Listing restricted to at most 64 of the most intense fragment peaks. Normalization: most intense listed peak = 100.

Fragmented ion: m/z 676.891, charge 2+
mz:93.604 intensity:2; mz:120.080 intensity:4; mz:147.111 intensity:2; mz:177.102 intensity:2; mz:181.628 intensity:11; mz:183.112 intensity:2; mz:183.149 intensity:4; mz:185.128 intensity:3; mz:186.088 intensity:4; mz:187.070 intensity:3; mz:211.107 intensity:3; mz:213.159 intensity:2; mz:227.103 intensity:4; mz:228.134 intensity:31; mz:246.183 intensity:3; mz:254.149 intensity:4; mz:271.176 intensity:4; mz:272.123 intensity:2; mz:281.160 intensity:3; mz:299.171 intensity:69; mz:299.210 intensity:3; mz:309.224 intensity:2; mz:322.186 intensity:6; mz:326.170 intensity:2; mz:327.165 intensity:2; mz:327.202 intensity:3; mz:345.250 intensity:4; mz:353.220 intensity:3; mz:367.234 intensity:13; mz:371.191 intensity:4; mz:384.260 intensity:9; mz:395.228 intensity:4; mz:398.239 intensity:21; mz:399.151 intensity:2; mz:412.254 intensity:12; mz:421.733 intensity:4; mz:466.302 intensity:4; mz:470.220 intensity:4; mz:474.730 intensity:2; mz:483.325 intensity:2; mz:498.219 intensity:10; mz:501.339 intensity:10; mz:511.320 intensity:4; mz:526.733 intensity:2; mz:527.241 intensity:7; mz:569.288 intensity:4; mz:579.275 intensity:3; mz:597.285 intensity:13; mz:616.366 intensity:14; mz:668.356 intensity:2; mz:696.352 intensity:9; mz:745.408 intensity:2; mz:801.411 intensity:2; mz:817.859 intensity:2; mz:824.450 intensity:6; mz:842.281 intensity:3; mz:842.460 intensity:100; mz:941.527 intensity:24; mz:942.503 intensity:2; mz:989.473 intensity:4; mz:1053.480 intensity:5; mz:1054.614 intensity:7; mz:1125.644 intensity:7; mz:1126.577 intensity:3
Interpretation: INALVPEN[+0.9840]GVVVK [firm]
Elemental formula: C61H105N15O19; Calculated monoisotopic mass: 1351.7711 Da; Cleavages seen: 10 of 12; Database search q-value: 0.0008
What each peak is: 147.111 (y1 +K) | 246.183 (y2 +V) | 345.250 (y3 +V) | 501.339 (y5 +GV) | 616.366 (y6 +N[+0.9840]) | 745.408 (y7 +E) | 842.460 (y8 +P) | 421.733 (y8++) | 941.527 (y9 +V) | 1054.614 (y10 +L) | 1125.644 (y11 +A) | 228.134 (b2 +IN) | 299.171 (b3 +A) | 412.254 (b4 +L) | 511.320 (b5 +V) | 824.450 (y8-H2O) | 211.107 (b2-NH3) | 281.160 (b3-H2O) | 395.228 (b4-NH3) | 271.176 (a3) | 384.260 (a4) | 483.325 (a5) | 185.128 (int. AL) | 186.088 (int. NA) | 213.159 (int. LV) | 227.103 (int. PE) | 272.123 (int. N[+0.9840]GV) | 326.170 (int. VPE) | 371.191 (int. N[+0.9840]GVV) | 398.239 (int. NALV) | 399.151 (int. PEN[+0.9840]G) | 498.219 (int. PEN[+0.9840]GV) | 597.285 (int. PEN[+0.9840]GVV)

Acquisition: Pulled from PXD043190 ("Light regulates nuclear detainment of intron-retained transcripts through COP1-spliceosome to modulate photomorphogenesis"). The analysed material came from Arabidopsis thaliana. Sample conditions: genotype: DCS1 overexpression (YFP tag); treatment: immunoprecipitation bait DCS1 (YFP tag). Proteolysis: trypsin. Instrument and fragmentation method: Orbitrap Fusion, HCD.